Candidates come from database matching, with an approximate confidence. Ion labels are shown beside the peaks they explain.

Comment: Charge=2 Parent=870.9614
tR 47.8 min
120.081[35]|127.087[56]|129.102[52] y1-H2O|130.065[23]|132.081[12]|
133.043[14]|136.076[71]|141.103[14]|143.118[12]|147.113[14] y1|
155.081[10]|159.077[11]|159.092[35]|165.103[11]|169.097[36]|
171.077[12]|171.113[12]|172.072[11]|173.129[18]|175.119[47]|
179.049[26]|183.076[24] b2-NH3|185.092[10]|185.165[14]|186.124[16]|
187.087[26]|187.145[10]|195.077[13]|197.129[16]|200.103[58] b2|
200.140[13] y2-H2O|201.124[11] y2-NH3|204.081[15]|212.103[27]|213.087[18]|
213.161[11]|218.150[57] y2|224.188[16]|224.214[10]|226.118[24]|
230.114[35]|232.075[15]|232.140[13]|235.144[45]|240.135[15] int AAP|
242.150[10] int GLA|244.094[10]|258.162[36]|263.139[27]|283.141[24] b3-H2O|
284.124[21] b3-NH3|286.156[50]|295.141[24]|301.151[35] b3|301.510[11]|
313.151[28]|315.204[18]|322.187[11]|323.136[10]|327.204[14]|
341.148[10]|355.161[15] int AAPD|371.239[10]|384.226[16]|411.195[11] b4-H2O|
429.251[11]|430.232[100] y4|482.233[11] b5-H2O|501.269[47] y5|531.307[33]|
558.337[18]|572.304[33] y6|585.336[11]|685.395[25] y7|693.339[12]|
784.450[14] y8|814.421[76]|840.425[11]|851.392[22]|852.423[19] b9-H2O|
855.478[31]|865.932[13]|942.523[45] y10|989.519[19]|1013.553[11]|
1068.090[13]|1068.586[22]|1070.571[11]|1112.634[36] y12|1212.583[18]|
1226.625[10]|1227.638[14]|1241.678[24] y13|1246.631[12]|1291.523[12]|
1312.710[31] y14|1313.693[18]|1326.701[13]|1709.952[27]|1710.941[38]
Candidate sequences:
1) AQTQAEGLASVLAAPDAK (0.99)
Modifications: none | Mass error: +1.6 ppm | Bonds covered: 13 of 17 | Precursor neutral mass: 1739.908 Da | Residues the ladder does not order: A1-Q2, G7-L8, A9-S10, P15-D16

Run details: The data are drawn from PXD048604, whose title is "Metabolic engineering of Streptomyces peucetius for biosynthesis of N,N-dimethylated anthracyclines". The sample was taken from Streptomyces peucetius subsp. caesius. The peptides come from proteins digested with trypsin. Recorded with HCD fragmentation (instrument: Q Exactive HF).